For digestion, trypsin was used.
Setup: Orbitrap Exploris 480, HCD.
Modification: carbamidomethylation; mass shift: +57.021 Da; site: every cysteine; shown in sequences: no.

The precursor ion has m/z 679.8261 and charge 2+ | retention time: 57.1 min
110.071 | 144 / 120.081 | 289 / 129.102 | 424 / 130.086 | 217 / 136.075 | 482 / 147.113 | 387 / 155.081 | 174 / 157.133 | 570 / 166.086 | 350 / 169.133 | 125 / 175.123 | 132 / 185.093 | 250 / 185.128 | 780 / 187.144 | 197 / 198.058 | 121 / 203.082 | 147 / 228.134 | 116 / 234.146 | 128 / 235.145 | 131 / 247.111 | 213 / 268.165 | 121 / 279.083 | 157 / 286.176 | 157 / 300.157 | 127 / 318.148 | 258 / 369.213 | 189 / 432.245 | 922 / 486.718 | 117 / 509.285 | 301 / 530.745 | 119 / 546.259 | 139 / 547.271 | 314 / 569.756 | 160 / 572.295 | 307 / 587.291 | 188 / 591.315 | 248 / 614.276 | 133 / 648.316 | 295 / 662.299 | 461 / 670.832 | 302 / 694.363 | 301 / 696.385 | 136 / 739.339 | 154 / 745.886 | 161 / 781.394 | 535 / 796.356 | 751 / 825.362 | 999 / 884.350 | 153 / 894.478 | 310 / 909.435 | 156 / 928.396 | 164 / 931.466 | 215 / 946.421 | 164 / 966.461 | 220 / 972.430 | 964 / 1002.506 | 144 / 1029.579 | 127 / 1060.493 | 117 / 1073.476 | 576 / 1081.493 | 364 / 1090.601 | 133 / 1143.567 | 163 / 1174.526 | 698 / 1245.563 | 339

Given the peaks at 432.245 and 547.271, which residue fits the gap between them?
Here the gap is 115.026, a match for aspartate (D) with its residue mass of 115.027.

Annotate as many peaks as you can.
immonium F (120.081), y1-H2O (129.102), y1-NH3 (130.086), immonium Y (136.075), y1 (147.113), a2 (157.133), b2 (185.128), y2 (234.146), b3-H2O (268.165), b3 (286.176), b4-H2O (369.213), y4 (432.245), y8++ (486.718), y5 (547.271), y11-H2O++ (614.276), y6 (662.299), y7 (825.362), y8 (972.430), y9 (1073.476), y10 (1174.526), y11 (1245.563)

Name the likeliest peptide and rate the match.
IATTFYDDPTSK (99%)
Probably mixed in: VM(+15.99)AVEPTDSPVLSGGAPGAHK, 3+, precursor 679.34. Ions: b2 (247.111), b3 (318.148), y5 (509.285), b5 (546.259), y8 (694.363), y9 (781.394), y10 (894.478), b9 (946.421), y12 (1090.601)